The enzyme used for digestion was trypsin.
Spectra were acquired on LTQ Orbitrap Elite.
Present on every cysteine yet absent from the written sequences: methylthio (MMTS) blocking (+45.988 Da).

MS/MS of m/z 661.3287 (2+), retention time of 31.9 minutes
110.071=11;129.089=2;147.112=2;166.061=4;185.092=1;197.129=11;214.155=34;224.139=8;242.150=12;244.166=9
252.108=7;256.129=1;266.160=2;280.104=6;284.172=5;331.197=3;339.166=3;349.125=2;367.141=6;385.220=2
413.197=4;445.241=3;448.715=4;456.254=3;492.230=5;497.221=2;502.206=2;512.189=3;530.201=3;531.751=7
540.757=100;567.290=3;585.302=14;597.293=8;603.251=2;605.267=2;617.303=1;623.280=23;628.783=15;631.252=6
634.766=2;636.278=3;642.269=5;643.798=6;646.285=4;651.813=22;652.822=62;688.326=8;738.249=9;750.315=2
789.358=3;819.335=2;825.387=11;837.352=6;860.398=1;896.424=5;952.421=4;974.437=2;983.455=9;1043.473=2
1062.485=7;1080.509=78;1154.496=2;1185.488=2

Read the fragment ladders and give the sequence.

Converting the precursor at m/z 661.3287 (2+) to neutral mass gives 1320.643 Da.

y ladder, read from the C-terminal end, beginning with water plus a proton (19.018):
y1 147.112: +128.094 = K
y2 244.166: +97.054 = P
y3 331.197: +87.031 = S
y4 445.241: +114.044 = N
y6 688.326: +243.085 = a gap that fits D + Q, or E + N, or G + W (order open)
y7 825.387: +137.061 = H
y8 896.424: +71.037 = A
y9 983.455: +87.031 = S
y10 1080.509: +97.054 = P
Gap between the last y ion and the whole peptide (MH+): 241.14 = a gap that fits L/I + Q (order open)

From these steps alone: [gap 241.14]PSAH[gap 243.085]NSPK.

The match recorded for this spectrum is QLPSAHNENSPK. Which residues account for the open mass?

- QL: calculated 241.143, observed 241.14
- NE: calculated 243.086, observed 243.085
Whole peptide: calculated 1320.642 Da, measured 1320.643.

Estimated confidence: 99%
Explained peaks:
110.07	immonium H
147.11	y1
185.09	int. PS
214.16	a2
224.14	b2-H2O
242.15	b2
244.17	y2
252.11	int. HN
256.13	int. PSA
331.20	y3
413.20	y7++
445.24	y4
448.72	y8++
492.23	y9++
531.75	y10-H2O++
540.76	y10++
617.30	b6-NH3
636.28	int. PSAHNE
652.82	precursor-NH3++
688.33	y6
825.39	y7
860.40	b8-NH3
896.42	y8
974.44	b9-NH3
983.46	y9
1080.51	y10